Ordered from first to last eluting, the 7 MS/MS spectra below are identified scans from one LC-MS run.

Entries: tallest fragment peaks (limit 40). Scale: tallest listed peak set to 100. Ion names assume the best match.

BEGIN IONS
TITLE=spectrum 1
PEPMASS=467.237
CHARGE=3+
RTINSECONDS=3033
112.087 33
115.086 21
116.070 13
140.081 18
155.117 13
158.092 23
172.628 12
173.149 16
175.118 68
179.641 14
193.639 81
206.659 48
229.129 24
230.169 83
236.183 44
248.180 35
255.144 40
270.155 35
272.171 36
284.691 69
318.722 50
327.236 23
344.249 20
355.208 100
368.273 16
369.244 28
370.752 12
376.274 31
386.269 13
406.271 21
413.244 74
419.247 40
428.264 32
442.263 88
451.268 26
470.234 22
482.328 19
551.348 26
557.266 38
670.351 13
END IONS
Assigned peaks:
175.118  y1+ +R
272.171  y2+ +P
386.269  b1+ +(+229.16)-R
193.639  b1++
158.092  y1-NH3+
255.144  y2-NH3+
355.208  y3-CH4SO+
470.234  y4-CH4SO+
557.266  y5-CH4SO+
670.351  y6-CH4SO+
482.328  b2-NH3+
284.691  b3-H3PO4++
442.263  b6-H3PO4++
112.087  R-NH3 immonium
230.169  tag ion
Sequences that fit:
#1 (+229.16)-RIS(+79.97)LSDM(+15.99)PR (0.85)
#2 (+229.16)-RISLS(+79.97)DM(+15.99)PR (0.10)
The site of the modification is ambiguous.

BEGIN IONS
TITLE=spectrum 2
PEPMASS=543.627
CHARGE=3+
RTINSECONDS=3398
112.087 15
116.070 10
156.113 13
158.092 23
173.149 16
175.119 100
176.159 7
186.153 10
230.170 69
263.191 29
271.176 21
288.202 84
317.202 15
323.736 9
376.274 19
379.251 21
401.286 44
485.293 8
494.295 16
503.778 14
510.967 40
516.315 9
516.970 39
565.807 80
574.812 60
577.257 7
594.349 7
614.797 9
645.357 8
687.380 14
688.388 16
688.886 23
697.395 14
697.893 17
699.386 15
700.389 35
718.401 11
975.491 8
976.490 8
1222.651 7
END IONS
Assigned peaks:
175.119  y1+ +R
288.202  y2+ +L
401.286  y3+ +I
516.315  y4+ +D
645.357  y5+ +E
317.202  b1+ +(+229.16)-S
614.797  b6++
158.092  y1-NH3+
271.176  y2-NH3+
379.251  b3-H3PO4++
565.807  b6-H3PO4++
510.967  precursor-H3PO4+++
112.087  R-NH3 immonium
230.170  tag ion
Sequences that fit:
#1 (+229.16)-SK(+229.16)T(+79.97)EEDILR (0.95)

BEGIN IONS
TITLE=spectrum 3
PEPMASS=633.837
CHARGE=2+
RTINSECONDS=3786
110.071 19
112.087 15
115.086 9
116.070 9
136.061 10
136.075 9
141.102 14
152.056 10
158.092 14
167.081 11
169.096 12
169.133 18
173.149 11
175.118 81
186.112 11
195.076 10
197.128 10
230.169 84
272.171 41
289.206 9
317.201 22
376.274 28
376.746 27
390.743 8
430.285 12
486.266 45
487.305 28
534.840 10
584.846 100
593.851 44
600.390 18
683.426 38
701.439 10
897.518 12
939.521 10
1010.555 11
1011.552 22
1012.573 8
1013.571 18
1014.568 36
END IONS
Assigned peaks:
175.118  y1+ +R
486.266  y4+ +PVD
317.201  b1+ +(+229.16)-S
430.285  b2+ +L
487.305  b3+ +G
600.390  b4+ +L
158.092  y1-NH3+
683.426  b5-H3PO4+
289.206  a1+
584.846  precursor-H3PO4++
169.133  PV-CO internal
197.128  PV internal
112.087  R-NH3 immonium
230.169  tag ion
Sequences that fit:
#1 (+229.16)-SLGLT(+79.97)PVDR (0.99)

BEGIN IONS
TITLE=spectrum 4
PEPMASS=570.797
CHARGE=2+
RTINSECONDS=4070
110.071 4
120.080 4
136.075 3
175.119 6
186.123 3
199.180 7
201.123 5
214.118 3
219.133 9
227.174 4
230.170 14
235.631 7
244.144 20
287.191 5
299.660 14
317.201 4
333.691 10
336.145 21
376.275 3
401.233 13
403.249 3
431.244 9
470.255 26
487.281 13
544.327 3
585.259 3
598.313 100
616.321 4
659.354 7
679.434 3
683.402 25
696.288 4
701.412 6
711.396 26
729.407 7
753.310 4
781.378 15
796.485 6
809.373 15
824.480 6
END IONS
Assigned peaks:
219.133  y2+ +LS
287.191  b1+ +(+229.16)-G
401.233  b2+ +N
696.288  b4+ +S(+79.97)Q
809.373  b5+ +L
201.123  y2-H2O+
470.255  b3-H3PO4+
598.313  b4-H3PO4+
711.396  b5-H3PO4+
824.480  b6-H3PO4+
781.378  a5+
199.180  LL-CO internal
227.174  LL internal
230.170  tag ion
Sequences that fit:
#1 (+229.16)-GNS(+79.97)QLLLS (0.99)

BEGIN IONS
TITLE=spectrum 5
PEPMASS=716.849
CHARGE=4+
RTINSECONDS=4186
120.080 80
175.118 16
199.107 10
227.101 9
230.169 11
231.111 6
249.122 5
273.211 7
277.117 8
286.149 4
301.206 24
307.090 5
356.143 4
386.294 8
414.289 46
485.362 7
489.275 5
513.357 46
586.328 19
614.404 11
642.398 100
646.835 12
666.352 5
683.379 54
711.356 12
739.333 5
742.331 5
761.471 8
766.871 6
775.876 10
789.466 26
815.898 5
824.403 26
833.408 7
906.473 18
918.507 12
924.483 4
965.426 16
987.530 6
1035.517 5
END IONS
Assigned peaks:
175.118  y1+ +R
489.275  y4+ +SVQ
586.328  y5+ +P
683.379  y6+ +P
301.206  b1+ +(+229.16)-A
414.289  b2+ +L
513.357  b3+ +V
642.398  b4+ +E
789.466  b5+ +F
918.507  b6+ +E
286.149  y2-NH3+
666.352  y6-NH3+
906.473  y9-H3PO4+
1035.517  y10-H3PO4+
646.835  y12-H3PO4++
711.356  y13-H3PO4++
775.876  y14-H3PO4++
824.403  y15-H3PO4++
987.530  b7-H2O+
273.211  a1+
386.294  a2+
485.362  a3+
614.404  a4+
761.471  a5+
199.107  PE-CO internal
227.101  PE internal
249.122  EF-CO internal
277.117  EF internal
356.143  PEE internal
742.331  PEETRE internal
120.080  F immonium
230.169  tag ion
Sequences that fit:
#1 (+229.16)-ALVEFESNPEETREPGS(+79.97)PPSVQR (0.90)
#2 (+229.16)-ALVEFESNPEET(+79.97)REPGSPPSVQR (0.10)
The site of the modification is ambiguous.

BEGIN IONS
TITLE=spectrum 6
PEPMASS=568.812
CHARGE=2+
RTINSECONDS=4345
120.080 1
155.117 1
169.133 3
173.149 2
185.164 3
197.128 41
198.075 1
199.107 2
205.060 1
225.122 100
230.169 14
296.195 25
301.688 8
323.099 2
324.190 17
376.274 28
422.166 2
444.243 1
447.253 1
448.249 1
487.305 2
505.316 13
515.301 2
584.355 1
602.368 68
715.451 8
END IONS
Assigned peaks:
376.274  y1+ +K(+229.16)
505.316  y2+ +E
602.368  y3+ +P
715.451  y4+ +I
323.099  b2+ +(+42.01)-S(+79.97)L
422.166  b3+ +V
487.305  y2-H2O+
584.355  y3-H2O+
225.122  b2-H3PO4+
324.190  b3-H3PO4+
230.169  tag ion
Sequences that fit:
#1 (+42.01)-S(+79.97)LVIPEK(+229.16) (0.99)

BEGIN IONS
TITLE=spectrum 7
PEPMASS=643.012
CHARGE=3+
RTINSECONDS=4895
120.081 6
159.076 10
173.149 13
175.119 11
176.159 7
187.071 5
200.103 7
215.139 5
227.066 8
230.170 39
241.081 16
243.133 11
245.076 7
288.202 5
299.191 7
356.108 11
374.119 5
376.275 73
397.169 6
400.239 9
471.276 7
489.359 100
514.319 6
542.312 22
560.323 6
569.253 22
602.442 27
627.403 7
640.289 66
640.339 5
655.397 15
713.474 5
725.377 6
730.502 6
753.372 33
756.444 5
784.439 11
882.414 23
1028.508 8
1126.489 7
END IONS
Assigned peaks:
376.275  y1+ +K(+229.16)
489.359  y2+ +L
602.442  y3+ +I
730.502  y4+ +Q
397.169  b1+ +(+229.16)-S(+79.97)
569.253  b3+ +TA
640.289  b4+ +A
753.372  b5+ +L
882.414  b6+ +E
1126.489  b8+ +ED
713.474  y4-NH3+
400.239  b2-H3PO4+
471.276  b3-H3PO4+
542.312  b4-H3PO4+
655.397  b5-H3PO4+
784.439  b6-H3PO4+
1028.508  b8-H3PO4+
725.377  a5+
159.076  DA-CO internal
187.071  DA internal
200.103  AQ internal
215.139  LE-CO internal
227.066  ED-H2O internal
243.133  LE internal
245.076  ED internal
356.108  EED-H2O internal
374.119  EED internal
230.170  tag ion
Sequences that fit:
#1 (+229.16)-S(+79.97)TAALEEDAQILK(+229.16) (0.95)

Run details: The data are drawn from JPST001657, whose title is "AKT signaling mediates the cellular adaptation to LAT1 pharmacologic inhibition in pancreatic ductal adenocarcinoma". This one is from Homo sapiens. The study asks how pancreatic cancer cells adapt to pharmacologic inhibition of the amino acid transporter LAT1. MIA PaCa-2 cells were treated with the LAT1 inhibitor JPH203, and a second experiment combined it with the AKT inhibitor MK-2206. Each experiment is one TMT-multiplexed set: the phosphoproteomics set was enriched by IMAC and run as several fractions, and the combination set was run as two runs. Proteolysis: trypsin. Measured on Q Exactive.